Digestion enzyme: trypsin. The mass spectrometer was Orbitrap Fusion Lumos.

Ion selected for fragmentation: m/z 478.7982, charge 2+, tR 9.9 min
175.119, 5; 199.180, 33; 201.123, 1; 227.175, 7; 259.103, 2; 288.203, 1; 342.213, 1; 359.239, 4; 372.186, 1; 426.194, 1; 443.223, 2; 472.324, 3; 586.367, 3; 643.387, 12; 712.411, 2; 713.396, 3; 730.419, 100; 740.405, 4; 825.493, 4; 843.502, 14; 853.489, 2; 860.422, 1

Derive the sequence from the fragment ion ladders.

Precursor m/z 478.7982, charge 2+, neutral mass 955.582 Da.

y ladder as read from the C-terminus, with water plus a proton (19.018) as the base:
y1 175.119: +156.101 = R
y2 288.203: +113.084 = L/I
y3 359.239: +71.036 = A
y4 472.324: +113.085 = L/I
y5 586.367: +114.043 = N
y6 643.387: +57.020 = G
y7 730.419: +87.032 = S
y8 843.502: +113.083 = L/I
Between the last y ion and the whole peptide (MH+): 113.09 = L/I

Peptide: LLSGNLALR | calculated mass: 955.581 Da. These steps cannot tell L from I.

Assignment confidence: 0.99
Explained peaks: 175.119 y1, 199.180 a2, 201.123 int LS, 227.175 b2, 259.103 int SGN, 288.203 y2, 342.213 y3-17, 359.239 y3, 372.186 int LSGN, 472.324 y4, 586.367 y5, 643.387 y6, 712.411 y7-18, 713.396 y7-17, 730.419 y7, 825.493 y8-18, 843.502 y8